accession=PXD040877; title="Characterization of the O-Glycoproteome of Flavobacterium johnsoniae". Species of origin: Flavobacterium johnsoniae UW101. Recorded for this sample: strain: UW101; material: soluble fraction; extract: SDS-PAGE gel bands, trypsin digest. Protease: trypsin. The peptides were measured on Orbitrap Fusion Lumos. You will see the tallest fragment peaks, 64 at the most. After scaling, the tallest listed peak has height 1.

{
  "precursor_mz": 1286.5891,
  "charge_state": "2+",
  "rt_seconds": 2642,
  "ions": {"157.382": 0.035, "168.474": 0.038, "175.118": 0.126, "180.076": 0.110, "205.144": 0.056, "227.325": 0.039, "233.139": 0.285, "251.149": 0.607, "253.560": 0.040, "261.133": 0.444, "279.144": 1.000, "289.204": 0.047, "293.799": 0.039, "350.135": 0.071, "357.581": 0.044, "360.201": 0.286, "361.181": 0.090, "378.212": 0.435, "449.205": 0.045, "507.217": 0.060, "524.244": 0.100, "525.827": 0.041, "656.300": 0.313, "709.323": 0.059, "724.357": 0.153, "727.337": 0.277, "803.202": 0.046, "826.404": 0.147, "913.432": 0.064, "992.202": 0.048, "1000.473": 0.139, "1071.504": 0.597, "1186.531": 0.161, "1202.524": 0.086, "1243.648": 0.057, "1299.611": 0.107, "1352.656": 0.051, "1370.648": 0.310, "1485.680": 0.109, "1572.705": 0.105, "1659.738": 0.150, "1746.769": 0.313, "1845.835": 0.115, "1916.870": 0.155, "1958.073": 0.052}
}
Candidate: [+42.0106]-HVVYDAVSSSDALDAFETVYGER (0.90)
Formula: C113H166N28O41; Calculated mass: 2571.1765 Da; Precursor mass error: -5.0 ppm; Cleavages seen: 18 of 22; Precursor neutral mass: 2571.164 Da; Order taken from the database: Y4-D5, F16-E17, T18-V19, G21-E22
Peak labels: 279.144: b2, 251.149: a2, 1071.504: y9, 261.133: b2-H2O, 378.212: b3, 1746.769: y16, 656.300: b5, 1370.648: y12, 360.201: b3-H2O, 727.337: b6, 1186.531: y10, 1916.870: y18, 724.357: y6, 1659.738: y15, 826.404: b7, 1000.473: b9, 175.118: y1, 1845.835: y17, 180.076: b1, 1485.680: y13, 1299.611: y11, 1572.705: b15, 524.244: y4, 361.181: y3, 1202.524: b11, 350.135: internal YDA, 913.432: b8, 507.217: y4-NH3, 709.323: b6-H2O